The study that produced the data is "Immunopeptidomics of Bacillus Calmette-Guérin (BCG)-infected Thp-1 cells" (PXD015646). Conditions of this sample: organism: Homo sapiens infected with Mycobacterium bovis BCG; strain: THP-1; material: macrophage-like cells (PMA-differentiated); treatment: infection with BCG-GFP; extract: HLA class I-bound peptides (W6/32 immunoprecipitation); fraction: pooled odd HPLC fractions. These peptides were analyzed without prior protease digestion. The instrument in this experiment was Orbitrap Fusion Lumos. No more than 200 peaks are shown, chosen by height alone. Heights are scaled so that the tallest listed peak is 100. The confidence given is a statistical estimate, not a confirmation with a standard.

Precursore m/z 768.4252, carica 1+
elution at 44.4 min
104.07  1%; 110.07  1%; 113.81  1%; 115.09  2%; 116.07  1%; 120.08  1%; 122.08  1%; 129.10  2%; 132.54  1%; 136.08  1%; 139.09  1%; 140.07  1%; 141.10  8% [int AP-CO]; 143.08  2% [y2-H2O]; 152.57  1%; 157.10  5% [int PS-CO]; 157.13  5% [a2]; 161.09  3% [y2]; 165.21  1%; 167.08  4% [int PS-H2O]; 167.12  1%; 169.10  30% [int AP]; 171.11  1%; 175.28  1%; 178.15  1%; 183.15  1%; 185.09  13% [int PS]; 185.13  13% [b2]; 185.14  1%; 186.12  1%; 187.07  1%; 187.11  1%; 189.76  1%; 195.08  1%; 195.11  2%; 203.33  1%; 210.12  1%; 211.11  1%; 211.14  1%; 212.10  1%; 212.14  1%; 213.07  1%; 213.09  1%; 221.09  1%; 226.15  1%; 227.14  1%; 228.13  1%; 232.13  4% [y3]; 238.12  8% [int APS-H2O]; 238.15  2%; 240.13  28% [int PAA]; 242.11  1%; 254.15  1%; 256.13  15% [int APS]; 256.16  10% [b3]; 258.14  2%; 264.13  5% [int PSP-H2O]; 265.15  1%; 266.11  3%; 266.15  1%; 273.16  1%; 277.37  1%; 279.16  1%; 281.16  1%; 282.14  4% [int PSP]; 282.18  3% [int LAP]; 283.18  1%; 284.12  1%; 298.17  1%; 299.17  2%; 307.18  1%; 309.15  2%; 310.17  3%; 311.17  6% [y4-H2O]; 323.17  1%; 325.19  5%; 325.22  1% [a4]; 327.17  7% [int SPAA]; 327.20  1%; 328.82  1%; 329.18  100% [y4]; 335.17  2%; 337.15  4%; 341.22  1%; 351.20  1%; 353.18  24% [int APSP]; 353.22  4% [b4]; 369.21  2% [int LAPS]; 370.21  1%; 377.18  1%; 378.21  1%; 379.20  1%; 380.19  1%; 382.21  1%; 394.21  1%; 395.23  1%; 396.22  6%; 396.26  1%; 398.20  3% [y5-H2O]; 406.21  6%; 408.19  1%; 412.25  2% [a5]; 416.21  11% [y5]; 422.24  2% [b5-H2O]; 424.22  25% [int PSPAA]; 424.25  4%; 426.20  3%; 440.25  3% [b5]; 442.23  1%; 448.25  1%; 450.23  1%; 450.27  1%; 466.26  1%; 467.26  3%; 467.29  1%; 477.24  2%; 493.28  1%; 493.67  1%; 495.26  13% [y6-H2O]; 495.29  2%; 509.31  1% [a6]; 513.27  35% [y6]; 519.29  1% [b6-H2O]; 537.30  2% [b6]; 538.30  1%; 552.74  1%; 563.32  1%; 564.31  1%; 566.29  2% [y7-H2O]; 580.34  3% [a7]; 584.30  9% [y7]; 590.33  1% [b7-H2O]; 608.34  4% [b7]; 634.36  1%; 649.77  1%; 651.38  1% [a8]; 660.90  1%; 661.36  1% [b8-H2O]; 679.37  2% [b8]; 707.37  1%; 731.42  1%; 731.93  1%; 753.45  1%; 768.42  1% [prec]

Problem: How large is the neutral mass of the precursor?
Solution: By the relation M = (m/z − 1.00728) × 1, M is 767.418 Da.

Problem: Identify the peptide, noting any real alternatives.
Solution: ALAPSPAAA, very strong, 99%